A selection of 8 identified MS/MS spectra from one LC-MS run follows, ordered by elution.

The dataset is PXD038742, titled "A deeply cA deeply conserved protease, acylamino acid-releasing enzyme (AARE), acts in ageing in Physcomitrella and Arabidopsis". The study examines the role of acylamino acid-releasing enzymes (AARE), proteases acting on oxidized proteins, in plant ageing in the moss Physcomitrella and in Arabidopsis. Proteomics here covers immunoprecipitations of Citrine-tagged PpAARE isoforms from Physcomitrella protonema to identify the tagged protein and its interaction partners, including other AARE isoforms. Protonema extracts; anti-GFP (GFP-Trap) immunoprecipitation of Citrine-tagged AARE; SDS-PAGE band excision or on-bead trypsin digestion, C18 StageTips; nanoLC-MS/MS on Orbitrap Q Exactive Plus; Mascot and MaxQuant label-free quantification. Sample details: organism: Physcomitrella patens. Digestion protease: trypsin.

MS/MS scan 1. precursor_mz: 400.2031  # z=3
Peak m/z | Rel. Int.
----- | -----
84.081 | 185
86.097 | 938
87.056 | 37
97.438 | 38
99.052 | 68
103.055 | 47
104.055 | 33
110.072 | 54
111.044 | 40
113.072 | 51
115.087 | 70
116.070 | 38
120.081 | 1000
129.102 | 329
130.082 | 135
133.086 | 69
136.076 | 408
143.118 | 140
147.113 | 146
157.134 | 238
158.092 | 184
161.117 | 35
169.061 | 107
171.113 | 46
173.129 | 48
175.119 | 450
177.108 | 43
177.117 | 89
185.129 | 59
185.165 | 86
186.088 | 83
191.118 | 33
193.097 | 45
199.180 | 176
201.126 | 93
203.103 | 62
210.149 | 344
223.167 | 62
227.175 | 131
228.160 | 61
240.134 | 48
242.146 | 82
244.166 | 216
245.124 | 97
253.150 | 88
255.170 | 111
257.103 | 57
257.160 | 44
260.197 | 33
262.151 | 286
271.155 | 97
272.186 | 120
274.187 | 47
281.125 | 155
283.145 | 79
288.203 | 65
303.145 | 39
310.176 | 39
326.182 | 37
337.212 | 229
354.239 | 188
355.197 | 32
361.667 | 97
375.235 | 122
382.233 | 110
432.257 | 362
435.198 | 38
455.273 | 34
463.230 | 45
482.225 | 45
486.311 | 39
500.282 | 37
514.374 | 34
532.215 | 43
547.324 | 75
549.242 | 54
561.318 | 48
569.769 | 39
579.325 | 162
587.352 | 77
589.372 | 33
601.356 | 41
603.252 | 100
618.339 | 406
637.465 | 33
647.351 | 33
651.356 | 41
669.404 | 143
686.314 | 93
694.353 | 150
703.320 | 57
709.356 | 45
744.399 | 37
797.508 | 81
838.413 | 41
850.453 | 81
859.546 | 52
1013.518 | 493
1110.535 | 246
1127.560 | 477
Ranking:
1) ANYRDFGLSR | near certain, 99%
Modified residues: none
Formula: C52H79N17O16
Calculated monoisotopic mass: 1197.5891 Da
Explained intensity: 48%
Cleavages seen: 9 of 9
Peak assignments: 120.08 (imm F); 86.10 (imm L/I); 1013.52 (y8); 1127.56 (y9); 175.12 (y1); 136.08 (imm Y); 432.26 (y4); 262.15 (y2); 1110.54 (y9-NH3); 158.09 (a2); 579.33 (y5); 694.35 (y6); 143.12 (int GL-CO); 375.24 (y3); 169.06 (b2-NH3); 603.25 (b5-NH3); 245.12 (y2-NH3); 186.09 (b2); 850.45 (y7); 549.24 (int NYRD); 561.32 (y5-H2O); 171.11 (int GL); 435.20 (int YRD); 87.06 (imm N)

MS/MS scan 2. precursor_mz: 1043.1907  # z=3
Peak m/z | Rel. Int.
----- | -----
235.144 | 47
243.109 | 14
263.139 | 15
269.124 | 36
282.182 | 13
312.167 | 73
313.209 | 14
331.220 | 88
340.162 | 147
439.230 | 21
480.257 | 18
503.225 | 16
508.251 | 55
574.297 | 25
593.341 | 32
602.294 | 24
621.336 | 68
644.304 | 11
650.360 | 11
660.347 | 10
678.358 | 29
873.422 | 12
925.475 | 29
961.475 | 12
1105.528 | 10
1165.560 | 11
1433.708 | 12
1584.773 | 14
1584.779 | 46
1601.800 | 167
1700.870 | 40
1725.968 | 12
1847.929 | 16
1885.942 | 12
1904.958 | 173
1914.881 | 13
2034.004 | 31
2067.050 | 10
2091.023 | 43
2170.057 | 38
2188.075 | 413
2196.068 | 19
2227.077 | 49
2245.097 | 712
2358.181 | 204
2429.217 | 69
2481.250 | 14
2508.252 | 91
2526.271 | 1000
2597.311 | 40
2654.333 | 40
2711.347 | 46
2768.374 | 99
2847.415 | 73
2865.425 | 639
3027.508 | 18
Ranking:
1) VYPGGGAPALGPGEGFVPAATTSAATGAAANDRR | near certain, 99%
Modified residues: none
Formula: C135H211N41O45
Calculated monoisotopic mass: 3126.5483 Da
Explained intensity: 89%
Cleavages seen: 18 of 33
Peak assignments: 2526.27 (y27); 2245.10 (y24); 2865.43 (y32); 2188.08 (y23); 2358.18 (y25); 1904.96 (y20); 1601.80 (y17); 340.16 (int PGGGA); 2768.37 (y31); 2508.25 (y27-H2O); 331.22 (y2); 2847.42 (y32-H2O); 2429.22 (y26); 2227.08 (y24-H2O); 235.14 (a2); 2711.35 (y30); 2091.02 (y22); 2654.33 (y29); 2597.31 (y28); 1700.87 (y18); 2170.06 (y23-H2O); 269.12 (int PGGG); 2034.00 (y21); 574.30 (a7); 602.29 (b7); 1847.93 (y19); 263.14 (b2); 313.21 (y2-H2O); 243.11 (int GGGA); 1584.77 (y17-NH3); 282.18 (int PAL); 1433.71 (y15)

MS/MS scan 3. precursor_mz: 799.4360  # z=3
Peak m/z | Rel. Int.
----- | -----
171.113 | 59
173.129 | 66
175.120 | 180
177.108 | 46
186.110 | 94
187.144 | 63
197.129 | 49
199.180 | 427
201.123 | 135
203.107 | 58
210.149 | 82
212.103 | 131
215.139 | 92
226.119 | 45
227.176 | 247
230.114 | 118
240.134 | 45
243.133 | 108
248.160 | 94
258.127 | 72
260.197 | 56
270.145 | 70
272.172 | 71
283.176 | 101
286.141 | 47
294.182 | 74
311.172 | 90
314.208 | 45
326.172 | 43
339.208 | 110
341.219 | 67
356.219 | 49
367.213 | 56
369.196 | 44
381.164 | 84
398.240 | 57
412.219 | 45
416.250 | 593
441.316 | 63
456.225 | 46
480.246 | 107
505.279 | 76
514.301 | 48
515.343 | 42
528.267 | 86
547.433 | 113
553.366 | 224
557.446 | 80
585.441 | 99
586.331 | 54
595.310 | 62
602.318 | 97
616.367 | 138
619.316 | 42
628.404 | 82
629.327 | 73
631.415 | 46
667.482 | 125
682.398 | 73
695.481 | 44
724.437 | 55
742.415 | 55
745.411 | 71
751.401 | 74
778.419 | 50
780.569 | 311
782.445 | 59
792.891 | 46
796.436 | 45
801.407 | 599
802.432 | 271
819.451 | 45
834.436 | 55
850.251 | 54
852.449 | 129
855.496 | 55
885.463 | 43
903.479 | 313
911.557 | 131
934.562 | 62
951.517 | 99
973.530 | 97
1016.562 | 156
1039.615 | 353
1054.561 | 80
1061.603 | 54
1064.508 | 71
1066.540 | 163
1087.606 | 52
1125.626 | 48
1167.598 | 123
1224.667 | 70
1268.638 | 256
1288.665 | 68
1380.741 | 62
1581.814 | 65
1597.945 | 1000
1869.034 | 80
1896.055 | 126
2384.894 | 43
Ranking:
1) LLEGDPLKIDQSALTGESLPATK | near certain, 99%
Modified residues: none
Formula: C105H178N26O37
Calculated monoisotopic mass: 2395.2846 Da
Explained intensity: 25%
Cleavages seen: 11 of 22
Peak assignments: 416.25 (y4); 199.18 (a2); 903.48 (y9); 802.43 (y8); 227.18 (b2); 1016.56 (y10); 616.37 (y6); 248.16 (y2); 528.27 (b5); 1869.03 (y18); 745.41 (y7); 270.15 (int PAT); 1380.74 (b13); 398.24 (y4-H2O); 1087.61 (y11); 356.22 (b3); 885.46 (y9-H2O); 326.17 (int DPL)
Probable co-eluting peptide: AGTVTVDVTSAIGEFK [z=2] - 230.11 (b3); 294.18 (y2); 480.25 (y4); 751.40 (y7); 852.45 (y8); 951.52 (y9); 1066.54 (y10)

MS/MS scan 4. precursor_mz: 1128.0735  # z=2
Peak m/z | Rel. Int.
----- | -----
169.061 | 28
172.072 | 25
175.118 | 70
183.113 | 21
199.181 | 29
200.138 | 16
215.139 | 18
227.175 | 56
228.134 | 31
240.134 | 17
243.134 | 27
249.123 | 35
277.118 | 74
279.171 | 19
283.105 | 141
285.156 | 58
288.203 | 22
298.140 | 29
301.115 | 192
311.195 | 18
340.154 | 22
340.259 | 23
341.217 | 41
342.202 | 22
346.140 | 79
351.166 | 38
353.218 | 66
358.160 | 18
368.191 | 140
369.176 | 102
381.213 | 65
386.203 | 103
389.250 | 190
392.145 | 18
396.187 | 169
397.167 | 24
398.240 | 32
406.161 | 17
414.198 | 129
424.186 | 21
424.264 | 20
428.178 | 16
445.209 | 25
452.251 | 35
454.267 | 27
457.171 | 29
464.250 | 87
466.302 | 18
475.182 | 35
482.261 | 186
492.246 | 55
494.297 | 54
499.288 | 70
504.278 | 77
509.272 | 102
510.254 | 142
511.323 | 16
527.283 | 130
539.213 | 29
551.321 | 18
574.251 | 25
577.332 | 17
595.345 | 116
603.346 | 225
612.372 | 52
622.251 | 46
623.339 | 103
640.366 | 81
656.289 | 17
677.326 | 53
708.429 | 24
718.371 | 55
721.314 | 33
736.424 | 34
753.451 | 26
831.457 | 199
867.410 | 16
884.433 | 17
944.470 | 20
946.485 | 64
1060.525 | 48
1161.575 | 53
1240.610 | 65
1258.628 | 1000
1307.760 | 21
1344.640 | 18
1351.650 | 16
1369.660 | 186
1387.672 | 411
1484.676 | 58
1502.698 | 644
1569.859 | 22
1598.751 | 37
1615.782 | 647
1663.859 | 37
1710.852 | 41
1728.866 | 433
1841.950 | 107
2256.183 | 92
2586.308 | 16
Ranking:
1) EGNLLLLDEPTNDLDVDTLR | near certain, 99%
Modified residues: none
Formula: C96H159N25O37
Calculated monoisotopic mass: 2254.1329 Da
Explained intensity: 76%
Cleavages seen: 17 of 19
Peak assignments: 1258.63 (y11); 1615.78 (y14); 1502.70 (y13); 1728.87 (y15); 1387.67 (y12); 603.35 (y5); 831.46 (y7); 301.12 (b3); 389.25 (y3); 1369.66 (y12-H2O); 396.19 (b4-H2O); 510.25 (b5-NH3); 283.11 (b3-H2O); 527.28 (b5); 414.20 (b4); 1841.95 (y16); 386.20 (a4); 623.34 (b6-NH3); 509.27 (b5-H2O); 640.37 (b6); 504.28 (y4); 499.29 (a5); 175.12 (y1); 1240.61 (y11-H2O); 946.49 (y8); 285.16 (int GNL); 1484.68 (y13-H2O); 227.18 (int LL); 718.37 (y6); 1161.58 (y10); 612.37 (a6); 1060.53 (y9); 341.22 (int NLL); 1710.85 (y15-H2O); 1598.75 (y14-NH3); 736.42 (b7-NH3); 398.24 (int GNLL); 228.13 (int NL); 199.18 (int LL-CO); 169.06 (b2-H2O); 753.45 (b7); 172.07 (int GN); 340.26 (int LLL); 288.20 (y2); 342.20 (int LLD); 358.16 (int LDE); 215.14 (int TL); 656.29 (int PTNDLD); 428.18 (int PTND); 200.14 (int NL-CO)

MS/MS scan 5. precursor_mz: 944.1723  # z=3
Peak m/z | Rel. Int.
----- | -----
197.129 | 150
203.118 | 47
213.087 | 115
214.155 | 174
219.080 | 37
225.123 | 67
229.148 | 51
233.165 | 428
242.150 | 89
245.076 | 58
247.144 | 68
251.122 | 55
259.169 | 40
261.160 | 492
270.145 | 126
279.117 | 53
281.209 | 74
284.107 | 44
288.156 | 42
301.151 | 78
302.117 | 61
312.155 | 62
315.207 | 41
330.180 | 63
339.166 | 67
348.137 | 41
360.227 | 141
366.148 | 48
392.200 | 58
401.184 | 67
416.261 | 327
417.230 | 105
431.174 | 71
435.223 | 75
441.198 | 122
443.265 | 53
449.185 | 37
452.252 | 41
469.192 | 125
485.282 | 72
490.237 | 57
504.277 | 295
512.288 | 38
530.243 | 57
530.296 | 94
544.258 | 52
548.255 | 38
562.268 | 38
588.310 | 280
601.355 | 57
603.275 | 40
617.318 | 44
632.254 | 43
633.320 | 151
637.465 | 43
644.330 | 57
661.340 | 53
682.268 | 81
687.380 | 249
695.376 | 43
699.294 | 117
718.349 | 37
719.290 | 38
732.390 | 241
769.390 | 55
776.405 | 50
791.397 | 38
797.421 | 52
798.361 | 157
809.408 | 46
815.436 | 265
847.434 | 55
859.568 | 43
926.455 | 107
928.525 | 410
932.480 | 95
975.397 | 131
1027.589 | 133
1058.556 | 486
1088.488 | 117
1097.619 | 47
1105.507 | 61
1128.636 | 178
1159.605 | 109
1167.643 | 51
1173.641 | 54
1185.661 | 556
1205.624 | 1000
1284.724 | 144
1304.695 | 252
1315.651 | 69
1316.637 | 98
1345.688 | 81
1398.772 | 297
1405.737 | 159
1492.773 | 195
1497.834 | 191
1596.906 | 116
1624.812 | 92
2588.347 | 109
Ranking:
1) QIEDYSQEIKVVNVGTVLQVGDGIAR | near certain, 99%
Modified residues: none
Formula: C123H204N34O42
Calculated monoisotopic mass: 2829.4872 Da
Explained intensity: 34%
Cleavages seen: 13 of 25
Peak assignments: 1185.66 (y12); 928.53 (y9); 416.26 (y4); 1398.77 (y14); 588.31 (y6); 815.44 (y8); 687.38 (y7); 1497.83 (y15); 1128.64 (y11); 214.16 (a2); 1284.72 (y13); 1027.59 (y10); 975.40 (b8-H2O); 469.19 (b4-NH3); 1088.49 (b9-H2O); 1596.91 (y16); 1316.64 (b11-NH3); 242.15 (b2); 1315.65 (b11-H2O); 225.12 (b2-NH3); 797.42 (y8-H2O); 1167.64 (y12-H2O); 632.25 (b5-NH3); 719.29 (b6-NH3)

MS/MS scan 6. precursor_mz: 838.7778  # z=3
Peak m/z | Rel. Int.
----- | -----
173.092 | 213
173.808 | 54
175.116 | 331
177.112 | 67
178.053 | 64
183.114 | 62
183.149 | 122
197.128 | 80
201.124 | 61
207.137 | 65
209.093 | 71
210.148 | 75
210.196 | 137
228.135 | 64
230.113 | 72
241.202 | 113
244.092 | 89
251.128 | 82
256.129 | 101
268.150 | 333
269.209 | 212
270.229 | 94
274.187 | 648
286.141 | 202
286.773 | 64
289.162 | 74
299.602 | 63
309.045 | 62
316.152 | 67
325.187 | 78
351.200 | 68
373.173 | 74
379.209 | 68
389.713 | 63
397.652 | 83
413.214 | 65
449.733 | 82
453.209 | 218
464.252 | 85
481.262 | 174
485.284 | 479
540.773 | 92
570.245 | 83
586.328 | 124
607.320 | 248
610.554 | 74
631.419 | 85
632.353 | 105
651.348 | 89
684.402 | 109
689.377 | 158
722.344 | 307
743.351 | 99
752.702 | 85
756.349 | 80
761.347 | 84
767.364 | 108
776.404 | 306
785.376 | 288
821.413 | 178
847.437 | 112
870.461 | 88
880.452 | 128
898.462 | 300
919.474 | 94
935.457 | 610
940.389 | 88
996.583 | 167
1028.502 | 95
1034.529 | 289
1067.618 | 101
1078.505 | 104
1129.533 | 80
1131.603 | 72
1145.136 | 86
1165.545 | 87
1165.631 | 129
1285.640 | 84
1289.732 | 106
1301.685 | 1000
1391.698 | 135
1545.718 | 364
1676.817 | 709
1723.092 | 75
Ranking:
1) QGVQGISDIITTPGLVNVDFADVR | very likely, 90%
Modified residues: none
Formula: C110H180N30O37
Calculated monoisotopic mass: 2513.3126 Da
Explained intensity: 41%
Cleavages seen: 11 of 23
Peak assignments: 1301.69 (y12); 274.19 (y2); 935.46 (y8); 175.12 (y1); 722.34 (y6); 898.46 (b9); 1034.53 (y9); 785.38 (b8); 607.32 (y5); 453.21 (b5-NH3); 286.14 (int ADV); 821.41 (y7); 880.45 (b9-H2O); 767.36 (b8-H2O); 256.13 (int TPG); 651.35 (y12 2+); 870.46 (a9); 373.17 (int GISD); 316.15 (int ISD); 413.21 (b4)

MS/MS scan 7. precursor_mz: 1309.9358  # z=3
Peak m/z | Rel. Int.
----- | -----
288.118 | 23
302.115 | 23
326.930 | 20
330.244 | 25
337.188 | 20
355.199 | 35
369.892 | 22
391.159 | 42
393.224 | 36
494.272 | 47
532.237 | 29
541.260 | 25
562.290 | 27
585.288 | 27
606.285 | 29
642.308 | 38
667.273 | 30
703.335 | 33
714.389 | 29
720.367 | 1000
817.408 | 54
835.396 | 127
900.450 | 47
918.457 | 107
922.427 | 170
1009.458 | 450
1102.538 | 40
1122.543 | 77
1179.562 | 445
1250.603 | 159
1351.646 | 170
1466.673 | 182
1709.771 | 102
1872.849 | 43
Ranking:
1) YLGPLSGETPSYLTGEFAGDYGWDTAGLSSDPETFAR | very likely, 90%
Modified residues: none
Formula: C177H251N41O61
Calculated monoisotopic mass: 3926.7799 Da
Explained intensity: 94%
Cleavages seen: 16 of 36
Peak assignments: 720.37 (y6); 1009.46 (y9); 1179.56 (y11); 1466.67 (y14); 1351.65 (y13); 922.43 (y8); 1250.60 (y12); 835.40 (y7); 918.46 (b9); 1709.77 (y16); 1122.54 (y10); 817.41 (b8); 900.45 (b9-H2O); 494.27 (y4); 1872.85 (y17); 391.16 (int FAGD); 1102.54 (b11); 393.22 (y3); 355.20 (int GPLS); 703.34 (y6-NH3); 606.29 (y5-NH3); 562.29 (int PSYLT); 585.29 (int PLSGET); 302.12 (int WD); 288.12 (int GET)

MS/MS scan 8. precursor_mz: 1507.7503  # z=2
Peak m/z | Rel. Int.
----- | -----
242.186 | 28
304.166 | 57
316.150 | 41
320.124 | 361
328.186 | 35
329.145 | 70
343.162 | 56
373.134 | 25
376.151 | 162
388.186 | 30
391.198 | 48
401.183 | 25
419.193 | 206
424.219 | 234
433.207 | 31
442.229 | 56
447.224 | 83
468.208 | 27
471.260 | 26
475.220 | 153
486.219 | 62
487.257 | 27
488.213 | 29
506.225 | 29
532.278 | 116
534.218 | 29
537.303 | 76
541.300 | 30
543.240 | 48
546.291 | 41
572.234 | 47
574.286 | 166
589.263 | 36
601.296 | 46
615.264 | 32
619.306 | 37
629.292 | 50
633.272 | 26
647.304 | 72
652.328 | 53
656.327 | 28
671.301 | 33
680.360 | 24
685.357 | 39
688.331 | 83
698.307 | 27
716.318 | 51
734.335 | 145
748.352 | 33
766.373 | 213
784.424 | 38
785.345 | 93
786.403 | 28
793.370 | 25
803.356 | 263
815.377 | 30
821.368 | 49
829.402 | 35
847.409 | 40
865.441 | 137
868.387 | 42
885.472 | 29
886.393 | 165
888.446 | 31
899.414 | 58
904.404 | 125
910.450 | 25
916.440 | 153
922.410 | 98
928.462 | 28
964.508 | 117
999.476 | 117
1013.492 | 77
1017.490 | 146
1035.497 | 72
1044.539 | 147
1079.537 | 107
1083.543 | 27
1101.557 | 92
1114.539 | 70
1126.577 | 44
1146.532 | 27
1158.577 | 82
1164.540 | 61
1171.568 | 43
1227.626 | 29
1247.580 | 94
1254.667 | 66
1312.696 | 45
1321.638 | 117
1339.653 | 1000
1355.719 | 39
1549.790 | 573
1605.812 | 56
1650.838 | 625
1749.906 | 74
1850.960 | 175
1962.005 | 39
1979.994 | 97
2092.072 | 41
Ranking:
1) DGFVLDSSTLETVTPIPYDVVNDLKGGY | near certain, 99%
Modified residues: none
Formula: C136H208N30O47
Calculated monoisotopic mass: 3013.4808 Da
Explained intensity: 71%
Cleavages seen: 20 of 27
Peak assignments: 1339.65 (y12); 1650.84 (y15); 1549.79 (y14); 320.12 (b3); 803.36 (b8-H2O); 424.22 (y4); 766.37 (y7); 419.19 (b4); 1850.96 (y17); 574.29 (int PYDVV); 376.15 (int PYD); 475.22 (int PYDV); 1017.49 (b10-H2O); 734.34 (b7); 865.44 (y8); 904.40 (b9-H2O); 1321.64 (y12-H2O); 964.51 (y9); 532.28 (b5); 1079.54 (y10); 922.41 (b9); 1979.99 (y18); 1247.58 (b12-H2O); 688.33 (int PYDVVN); 537.30 (y5); 1749.91 (y16); 647.30 (b6); 1035.50 (b10); 329.15 (int VND); 1164.54 (b11); 304.17 (int GFV); 442.23 (int VNDL); 343.16 (int NDL); 652.33 (y6); 629.29 (b6-H2O); 821.37 (b8); 391.20 (a4); 316.15 (int LDS); 685.36 (int PIPYDV); 619.31 (a6); 328.19 (int VLD); 242.19 (int LK); 1146.53 (b11-H2O); 471.26 (int PIPY); 793.37 (a8); 401.18 (b4-H2O)